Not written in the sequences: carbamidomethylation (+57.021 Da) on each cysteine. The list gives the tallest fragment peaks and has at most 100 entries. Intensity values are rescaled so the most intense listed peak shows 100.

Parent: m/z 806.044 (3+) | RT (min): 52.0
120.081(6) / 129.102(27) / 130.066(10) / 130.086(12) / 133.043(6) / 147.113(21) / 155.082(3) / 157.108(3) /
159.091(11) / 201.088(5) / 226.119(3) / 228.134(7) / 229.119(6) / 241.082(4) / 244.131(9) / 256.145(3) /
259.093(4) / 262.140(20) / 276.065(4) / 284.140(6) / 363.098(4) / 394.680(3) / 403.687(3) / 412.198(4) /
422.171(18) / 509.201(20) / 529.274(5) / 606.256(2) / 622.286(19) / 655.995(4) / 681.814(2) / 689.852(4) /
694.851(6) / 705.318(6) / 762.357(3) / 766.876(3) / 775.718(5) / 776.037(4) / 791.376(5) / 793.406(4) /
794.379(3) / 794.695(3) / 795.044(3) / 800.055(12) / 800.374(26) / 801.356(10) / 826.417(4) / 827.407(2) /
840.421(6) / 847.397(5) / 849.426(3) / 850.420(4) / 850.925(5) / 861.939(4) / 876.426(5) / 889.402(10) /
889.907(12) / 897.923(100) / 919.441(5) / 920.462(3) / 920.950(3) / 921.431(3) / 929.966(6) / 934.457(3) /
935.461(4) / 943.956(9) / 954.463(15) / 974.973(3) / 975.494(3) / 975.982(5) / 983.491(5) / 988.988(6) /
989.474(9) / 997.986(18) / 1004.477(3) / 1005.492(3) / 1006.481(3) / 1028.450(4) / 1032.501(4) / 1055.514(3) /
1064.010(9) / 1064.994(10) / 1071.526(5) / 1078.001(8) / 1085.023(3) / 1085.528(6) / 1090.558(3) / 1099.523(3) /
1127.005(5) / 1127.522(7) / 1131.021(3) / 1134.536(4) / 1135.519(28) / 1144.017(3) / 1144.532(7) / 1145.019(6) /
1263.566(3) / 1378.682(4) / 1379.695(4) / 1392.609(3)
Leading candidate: RCMGTVTLNQARGSFDISCDK - 0.99
Modifications: only the fixed ones; Bonds covered: 12 of 20; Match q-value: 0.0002; From protein: Cathelicidin antimicrobial peptide (CAMP, P49913); Position in protein: 107-127; Protein's organism: Homo sapiens; Measured neutral mass: 2415.110 Da
Fragment annotation:
| m/z | ion |
|---|---|
| 120.081 | immonium F |
| 129.102 | y1-H2O |
| 130.086 | y1-NH3 |
| 133.043 | immonium C(cam) |
| 147.113 | y1 |
| 228.134 | internal LN |
| 229.119 | internal DI |
| 244.131 | y2-H2O |
| 262.140 | y2 |
| 276.065 | internal CD |
| 363.098 | internal SCD |
| 394.680 | b7-H2O^2 |
| 403.687 | b7^2 |
| 422.171 | y3 |
| 509.201 | y4 |
| 606.256 | b5 |
| 622.286 | y5 |
| 694.851 | b12^2 |
| 705.318 | b6 |
| 766.876 | b14^2 |
| 800.055 | prec-H2O^3 |
| 800.374 | prec-NH3^3 |
| 840.421 | b15^2 |
| 847.397 | y15-H2O^2 |
| 889.402 | b16-NH3^2 |
| 889.907 | b16-NH3^2 13C |
| 897.923 | b16^2 |
| 919.441 | b8 |
| 954.463 | b17^2 |
| 975.982 | y18-H2O^2 |
| 988.988 | b18-H2O^2 |
| 989.474 | b18-NH3^2 |
| 997.986 | b18^2 |
| 1028.450 | y9 |
| 1078.001 | b19^2 |
| 1127.005 | b20-NH3^2 |
| 1135.519 | b20^2 |
| 1144.532 | b10-NH3 |

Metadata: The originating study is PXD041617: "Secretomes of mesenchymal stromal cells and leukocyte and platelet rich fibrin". The sample under study is from Homo sapiens. Sample details: material: L-PRF conditioned medium; extract: conditioned medium, 3 kDa ultrafiltration. Proteins were proteolysed with trypsin. Data were collected with HCD fragmentation on LTQ Orbitrap Elite.